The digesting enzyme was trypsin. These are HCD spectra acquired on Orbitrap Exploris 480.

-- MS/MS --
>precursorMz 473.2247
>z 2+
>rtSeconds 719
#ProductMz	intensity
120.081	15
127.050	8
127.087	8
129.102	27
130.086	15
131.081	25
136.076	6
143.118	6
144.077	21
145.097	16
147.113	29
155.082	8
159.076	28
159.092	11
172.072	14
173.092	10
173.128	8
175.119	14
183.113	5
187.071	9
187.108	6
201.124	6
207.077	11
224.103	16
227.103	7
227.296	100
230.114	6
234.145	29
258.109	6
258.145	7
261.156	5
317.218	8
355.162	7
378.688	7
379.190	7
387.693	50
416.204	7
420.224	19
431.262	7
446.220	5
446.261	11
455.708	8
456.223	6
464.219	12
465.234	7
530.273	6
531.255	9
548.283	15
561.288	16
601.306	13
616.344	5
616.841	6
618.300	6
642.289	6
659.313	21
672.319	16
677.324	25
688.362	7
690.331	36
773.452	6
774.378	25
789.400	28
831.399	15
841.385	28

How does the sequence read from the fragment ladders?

The precursor at m/z 473.2247, charge 2+, has a neutral mass of 944.435 Da.

The y series goes from the C-terminus, and its starting value is water plus a proton (19.018):
y1 147.113: +128.095 = K
y2 234.145: +87.032 = S
y3 420.224: +186.079 = W
y4 548.283: +128.059 = Q
y5 677.324: +129.041 = E
y6 774.378: +97.054 = P
y7 831.399: +57.021 = G
Subtract the last y ion from the whole peptide (MH+): 114.04 = N

Matched to NGPEQWSK, 944.435 Da calc.

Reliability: 99%
Labelled peaks:
y1-H2O 129.102
y1-NH3 130.086
a2 144.077
y1 147.113
immonium W 159.092
b2 172.072
y2 234.145
PEQ internal 355.162
y6-H2O^2 378.688
y6^2 387.693
y7^2 416.204
y3 420.224
precursor-H2O^2 464.219
y4-H2O 530.273
y4-NH3 531.255
y4 548.283
y5-H2O 659.313
y5 677.324
y6 774.378
y7 831.399